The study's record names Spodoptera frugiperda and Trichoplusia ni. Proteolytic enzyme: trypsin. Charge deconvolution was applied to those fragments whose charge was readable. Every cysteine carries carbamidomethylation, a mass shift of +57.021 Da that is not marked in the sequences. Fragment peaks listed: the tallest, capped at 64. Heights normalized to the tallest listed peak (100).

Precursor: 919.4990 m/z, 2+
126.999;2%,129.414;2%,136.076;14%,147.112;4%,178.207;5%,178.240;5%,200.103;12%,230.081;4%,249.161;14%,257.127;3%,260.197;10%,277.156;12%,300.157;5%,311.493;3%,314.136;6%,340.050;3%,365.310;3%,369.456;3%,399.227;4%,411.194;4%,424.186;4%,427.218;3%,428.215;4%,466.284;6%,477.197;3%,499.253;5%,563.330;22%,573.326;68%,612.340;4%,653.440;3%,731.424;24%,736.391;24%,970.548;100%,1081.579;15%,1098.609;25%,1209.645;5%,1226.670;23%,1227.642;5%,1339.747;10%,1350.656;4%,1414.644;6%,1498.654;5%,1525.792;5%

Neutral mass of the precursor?
Mass (neutral) 1836.983 Da, computed as (m/z − 1.00728) × 2.

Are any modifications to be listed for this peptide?
No.

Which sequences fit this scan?
1. AQLDALQQPAAPAPPPPR - very high

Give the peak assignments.
200.103: b2, 257.127: int QQ, 300.157: int LDA, 411.194: b4-17, 428.215: b4, 466.284: y4, 499.253: b5, 563.330: y5, 612.340: b6, 731.424: y7, 970.548: y10, 1081.579: y11-17, 1098.609: y11, 1209.645: y12-17, 1226.670: y12, 1339.747: y13, 1525.792: y15

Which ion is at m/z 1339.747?
The signal at m/z 1339.747 corresponds to y13, namely the last 13 residues (LQQPAAPAPPPPR), charge 1+.